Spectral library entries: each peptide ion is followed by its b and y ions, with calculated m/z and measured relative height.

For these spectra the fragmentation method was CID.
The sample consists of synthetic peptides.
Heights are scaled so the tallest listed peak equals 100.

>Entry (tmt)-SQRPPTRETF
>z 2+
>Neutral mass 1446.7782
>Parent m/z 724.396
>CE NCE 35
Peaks
267.134 / 1.0 [y2+] | 317.202 / 6.1 [b1+] | 445.261 / 10.1 [b2+] | 448.761 / 2.0 [b6++] | 526.812 / 49.5 [b7++] |
552.278 / 5.1 [y4+] | 566.299 / 6.1 [y9++] | 591.333 / 28.3 [b8++] | 601.362 / 51.5 [b3+] | 641.857 / 67.7 [b9++] |
653.325 / 3.0 [y5+] | 698.415 / 5.1 [b4+] | 750.378 / 3.0 [y6+] | 795.467 / 2.0 [b5+] | 847.431 / 100.0 [y7+] |
896.515 / 3.0 [b6+] | 1003.532 / 2.0 [y8+] | 1131.591 / 1.0 [y9+]
END

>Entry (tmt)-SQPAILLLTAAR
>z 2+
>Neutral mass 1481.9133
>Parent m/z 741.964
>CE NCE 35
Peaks
317.202 / 21.0 [b1+] | 418.241 / 5.0 [y4+] | 445.261 / 41.0 [b2+] | 519.837 / 1.0 [y10++] | 531.325 / 6.0 [y5+] |
542.314 / 2.0 [b3+] | 613.351 / 14.0 [b4+] | 644.409 / 9.0 [y6+] | 726.435 / 27.0 [b5+] | 757.493 / 14.0 [y7+] |
839.519 / 26.0 [b6+] | 870.577 / 8.0 [y8+] | 941.614 / 5.0 [y9+] | 952.603 / 18.0 [b7+] | 1038.667 / 100.0 [y10+] |
1065.687 / 11.0 [b8+] | 1166.735 / 22.0 [b9+] | 1237.772 / 3.0 [b10+] | 1308.809 / 7.0 [b11+]
END

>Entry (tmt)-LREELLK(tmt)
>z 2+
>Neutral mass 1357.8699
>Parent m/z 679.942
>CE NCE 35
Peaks
343.254 / 16.0 [b1+] | 376.276 / 71.0 [y1+] | 379.224 / 1.0 [b4++] | 489.360 / 23.0 [y2+] | 492.308 / 4.0 [b6++] |
499.355 / 28.0 [b2+] | 508.819 / 14.0 [y6++] | 602.444 / 100.0 [y3+] | 628.398 / 27.0 [b3+] | 731.486 / 27.0 [y4+] |
757.441 / 48.0 [b4+] | 860.529 / 41.0 [y5+] | 870.525 / 17.0 [b5+] | 983.609 / 49.0 [b6+] | 1016.630 / 11.0 [y6+]
END

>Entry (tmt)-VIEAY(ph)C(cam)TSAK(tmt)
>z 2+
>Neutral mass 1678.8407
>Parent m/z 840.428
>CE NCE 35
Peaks
329.239 / 77.0 [b1+] | 376.276 / 60.0 [y1+] | 442.323 / 70.0 [b2+] | 447.313 / 37.0 [y2+] | 519.730 / 1.0 [y6++] |
534.345 / 32.0 [y3+] | 571.365 / 100.0 [b3+] | 619.770 / 3.0 [y8++] | 635.393 / 20.0 [y4+] | 642.402 / 35.0 [b4+] |
676.312 / 3.0 [y9++] | 795.423 / 33.0 [y5+] | 885.432 / 25.0 [b5+] | 1038.453 / 33.0 [y6+] | 1045.463 / 15.0 [b6+] |
1109.490 / 93.0 [y7+] | 1146.510 / 5.0 [b7+] | 1233.542 / 5.0 [b8+] | 1238.533 / 4.0 [y8+] | 1304.579 / 26.0 [b9+] |
1351.617 / 89.0 [y9+]
END

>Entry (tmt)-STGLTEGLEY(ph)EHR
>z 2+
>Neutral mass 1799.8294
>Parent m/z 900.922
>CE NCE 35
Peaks
312.178 / 32.0 [y2+] | 317.202 / 14.0 [b1+] | 418.250 / 11.0 [b2+] | 441.220 / 7.0 [y3+] | 463.692 / 1.0 [y6++] |
475.271 / 19.0 [b3+] | 492.203 / 2.0 [y7++] | 556.724 / 3.0 [y8++] | 588.355 / 44.0 [b4+] | 663.790 / 6.0 [y10++] |
684.250 / 46.0 [y4+] | 689.403 / 29.0 [b5+] | 692.301 / 4.0 [y11++] | 742.825 / 11.0 [y12++] | 813.293 / 32.0 [y5+] |
813.866 / 41.0 [b12++] | 818.446 / 100.0 [b6+] | 875.467 / 52.0 [b7+] | 926.377 / 8.0 [y6+] | 983.398 / 84.0 [y7+] |
988.551 / 28.0 [b8+] | 1112.441 / 9.0 [y8+] | 1117.594 / 47.0 [b9+] | 1213.489 / 39.0 [y9+] | 1326.573 / 6.0 [y10+] |
1360.624 / 8.0 [b10+] | 1383.594 / 11.0 [y11+] | 1484.642 / 19.0 [y12+] | 1489.666 / 37.0 [b11+] | 1626.725 / 18.0 [b12+]
END